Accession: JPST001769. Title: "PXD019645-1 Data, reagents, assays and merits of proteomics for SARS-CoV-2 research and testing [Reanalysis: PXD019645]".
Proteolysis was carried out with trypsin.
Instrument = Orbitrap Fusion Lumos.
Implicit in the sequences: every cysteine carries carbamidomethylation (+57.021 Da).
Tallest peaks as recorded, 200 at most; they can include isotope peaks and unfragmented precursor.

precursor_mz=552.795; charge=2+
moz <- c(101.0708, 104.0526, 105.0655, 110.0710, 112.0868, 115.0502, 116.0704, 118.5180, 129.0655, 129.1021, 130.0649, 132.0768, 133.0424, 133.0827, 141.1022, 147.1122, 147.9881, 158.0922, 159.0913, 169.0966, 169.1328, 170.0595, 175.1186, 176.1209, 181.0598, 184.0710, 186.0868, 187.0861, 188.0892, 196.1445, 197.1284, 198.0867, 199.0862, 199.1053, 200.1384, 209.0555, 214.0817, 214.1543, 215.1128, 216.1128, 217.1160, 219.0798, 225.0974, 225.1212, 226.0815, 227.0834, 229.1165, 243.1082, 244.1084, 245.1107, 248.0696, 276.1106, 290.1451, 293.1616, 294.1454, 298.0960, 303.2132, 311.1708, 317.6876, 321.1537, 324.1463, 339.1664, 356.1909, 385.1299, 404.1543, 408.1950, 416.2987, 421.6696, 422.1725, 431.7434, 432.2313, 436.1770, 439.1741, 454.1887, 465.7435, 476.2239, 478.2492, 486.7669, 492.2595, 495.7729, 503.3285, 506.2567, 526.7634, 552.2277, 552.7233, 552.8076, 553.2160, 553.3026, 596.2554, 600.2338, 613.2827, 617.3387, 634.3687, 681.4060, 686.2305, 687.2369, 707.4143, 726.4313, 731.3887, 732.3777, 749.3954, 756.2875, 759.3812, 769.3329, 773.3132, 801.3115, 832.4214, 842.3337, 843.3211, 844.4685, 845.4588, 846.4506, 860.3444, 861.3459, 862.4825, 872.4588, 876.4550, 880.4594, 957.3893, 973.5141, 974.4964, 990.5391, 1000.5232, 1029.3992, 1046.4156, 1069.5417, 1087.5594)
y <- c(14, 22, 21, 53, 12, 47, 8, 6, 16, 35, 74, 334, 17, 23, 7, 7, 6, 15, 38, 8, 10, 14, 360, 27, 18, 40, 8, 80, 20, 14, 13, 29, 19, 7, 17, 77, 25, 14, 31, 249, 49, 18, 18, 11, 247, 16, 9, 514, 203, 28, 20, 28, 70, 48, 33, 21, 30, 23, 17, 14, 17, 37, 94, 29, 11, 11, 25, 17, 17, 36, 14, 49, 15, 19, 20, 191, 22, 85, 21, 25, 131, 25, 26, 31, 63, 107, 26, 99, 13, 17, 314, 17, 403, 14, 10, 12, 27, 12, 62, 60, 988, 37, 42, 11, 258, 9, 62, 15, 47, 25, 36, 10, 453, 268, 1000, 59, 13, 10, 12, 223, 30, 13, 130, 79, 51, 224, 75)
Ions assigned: 175.1186 (y1), 303.2132 (y2), 416.2987 (y3), 503.3285 (y4), 634.3687 (y5), 317.6876 (y5++), 749.3954 (y6), 862.4825 (y7), 431.7434 (y7++), 990.5391 (y8), 495.7729 (y8++), 243.1082 (b2), 356.1909 (b3), 158.0922 (y1-NH3), 617.3387 (y5-NH3), 731.3887 (y6-H2O), 844.4685 (y7-H2O), 845.4588 (y7-NH3), 973.5141 (y8-NH3), 486.7669 (y8-H2O++), 225.0974 (b2-H2O), 226.0815 (b2-NH3), 339.1664 (b3-NH3), 454.1887 (b4-NH3), 215.1128 (a2), 219.0798 (internal MS), 229.1165 (internal ID), 101.0708 (imm Q), 104.0526 (imm M), 112.0868 (imm R-NH3), 176.1209 (y1 isotope), 227.0834 (b2-NH3 isotope)
Likeliest peptide: NQIDMSLKR
Confidence: 99%
Not ruled out: n/a
Modified residues: none
Chemical formula: C45H81N15O15S
Bonds covered: 8 of 8
Measured neutral mass: 1103.575 Da
Residues the ladder does not order: none
Looks chimeric with: GWSCHWDR, charge 2, m/z 552.23; its peaks: 244.1084 (b2), 290.1451 (y2), 476.2239 (y3), 613.2827 (y4), 773.3132 (y5), 860.3444 (y6)